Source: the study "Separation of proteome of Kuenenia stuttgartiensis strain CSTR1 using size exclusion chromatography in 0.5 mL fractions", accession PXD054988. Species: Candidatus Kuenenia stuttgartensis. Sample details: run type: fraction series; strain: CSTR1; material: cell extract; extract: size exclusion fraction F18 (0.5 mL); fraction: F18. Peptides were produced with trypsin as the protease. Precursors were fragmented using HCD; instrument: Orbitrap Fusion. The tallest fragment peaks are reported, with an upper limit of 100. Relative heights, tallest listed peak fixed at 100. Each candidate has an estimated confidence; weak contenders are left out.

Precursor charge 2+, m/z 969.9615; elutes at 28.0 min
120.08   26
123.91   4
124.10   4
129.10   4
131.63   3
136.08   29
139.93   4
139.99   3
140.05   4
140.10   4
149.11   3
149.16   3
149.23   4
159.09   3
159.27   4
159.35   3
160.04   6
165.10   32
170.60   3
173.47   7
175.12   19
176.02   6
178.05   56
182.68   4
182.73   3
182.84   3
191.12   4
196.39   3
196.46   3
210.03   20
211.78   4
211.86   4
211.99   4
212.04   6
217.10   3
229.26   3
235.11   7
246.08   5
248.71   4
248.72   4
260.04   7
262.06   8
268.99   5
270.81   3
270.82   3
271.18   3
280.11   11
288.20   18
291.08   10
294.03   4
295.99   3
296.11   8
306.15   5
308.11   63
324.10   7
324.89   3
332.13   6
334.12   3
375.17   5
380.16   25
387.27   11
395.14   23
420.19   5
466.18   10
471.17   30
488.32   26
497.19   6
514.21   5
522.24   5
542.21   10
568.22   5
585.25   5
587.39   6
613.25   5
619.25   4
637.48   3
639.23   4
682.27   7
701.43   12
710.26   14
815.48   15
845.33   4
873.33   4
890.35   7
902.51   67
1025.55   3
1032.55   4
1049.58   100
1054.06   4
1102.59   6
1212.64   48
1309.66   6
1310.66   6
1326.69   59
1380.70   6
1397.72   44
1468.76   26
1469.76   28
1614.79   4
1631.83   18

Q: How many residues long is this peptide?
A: Residues: 16.

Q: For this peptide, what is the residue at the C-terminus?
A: Residue: arginine (R).

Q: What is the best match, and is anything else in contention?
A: FC(cam)YAANYFSNNVTVIR 99%

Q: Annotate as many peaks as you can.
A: 120.08 [imm F]; 136.08 [imm Y]; 175.12 [y1]; 235.11 [internal YA]; 271.18 [y2-17]; 280.11 [a2]; 288.20 [y2]; 296.11 [internal C(cam)Y-28]; 306.15 [internal YAA]; 308.11 [b2]; 324.10 [internal C(cam)Y]; 387.27 [y3]; 395.14 [internal C(cam)YA]; 420.19 [internal YAAN]; 466.18 [internal C(cam)YAA]; 471.17 [b3]; 488.32 [y4]; 514.21 [a4]; 542.21 [b4]; 585.25 [a5]; 587.39 [y5]; 613.25 [b5]; 701.43 [y6]; 710.26 [b6-17]; 815.48 [y7]; 873.33 [b7-17]; 890.35 [b7]; 902.51 [y8]; 1032.55 [y9-17]; 1049.58 [y9]; 1212.64 [y10]; 1309.66 [y11-17]; 1310.66 [y11-17 13C]; 1326.69 [y11]; 1380.70 [y12-17]; 1397.72 [y12]; 1468.76 [y13]; 1469.76 [y13 13C]; 1614.79 [y14-17]; 1631.83 [y14]

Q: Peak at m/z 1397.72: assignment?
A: m/z 1397.72 corresponds to y12, i.e. the last 12 residues (ANYFSNNVTVIR), charge 1+.

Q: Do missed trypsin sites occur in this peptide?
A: No site was missed.

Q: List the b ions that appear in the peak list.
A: b2, b3, b4, b5 and b7.

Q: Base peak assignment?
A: m/z 1049.58 is labelled y9, which refers to the last 9 residues (FSNNVTVIR), charge 1+.